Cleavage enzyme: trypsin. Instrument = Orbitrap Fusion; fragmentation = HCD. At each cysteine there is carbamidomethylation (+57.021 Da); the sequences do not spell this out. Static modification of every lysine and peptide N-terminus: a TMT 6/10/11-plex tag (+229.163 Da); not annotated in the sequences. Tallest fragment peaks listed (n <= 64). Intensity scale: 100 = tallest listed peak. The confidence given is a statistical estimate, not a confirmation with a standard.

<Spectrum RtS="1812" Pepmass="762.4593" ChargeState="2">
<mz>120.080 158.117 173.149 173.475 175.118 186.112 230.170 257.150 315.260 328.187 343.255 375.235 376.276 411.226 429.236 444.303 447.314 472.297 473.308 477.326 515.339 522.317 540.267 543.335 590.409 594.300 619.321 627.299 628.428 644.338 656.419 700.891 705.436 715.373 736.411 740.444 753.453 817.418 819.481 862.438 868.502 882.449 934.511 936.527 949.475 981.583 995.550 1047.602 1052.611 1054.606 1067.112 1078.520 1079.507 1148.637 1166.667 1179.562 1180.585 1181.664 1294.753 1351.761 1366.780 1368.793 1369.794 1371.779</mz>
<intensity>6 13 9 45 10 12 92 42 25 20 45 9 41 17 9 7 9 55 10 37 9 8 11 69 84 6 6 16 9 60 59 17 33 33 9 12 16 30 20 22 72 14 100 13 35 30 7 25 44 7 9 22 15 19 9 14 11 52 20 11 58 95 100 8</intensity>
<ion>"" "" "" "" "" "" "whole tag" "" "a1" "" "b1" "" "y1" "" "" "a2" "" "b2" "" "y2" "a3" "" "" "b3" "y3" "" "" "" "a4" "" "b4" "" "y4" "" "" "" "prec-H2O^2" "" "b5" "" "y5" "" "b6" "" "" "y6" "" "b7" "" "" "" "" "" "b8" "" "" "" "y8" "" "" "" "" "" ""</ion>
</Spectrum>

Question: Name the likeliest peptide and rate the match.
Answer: IEAIYDITK
Conf.: 99%
Also possible: n/a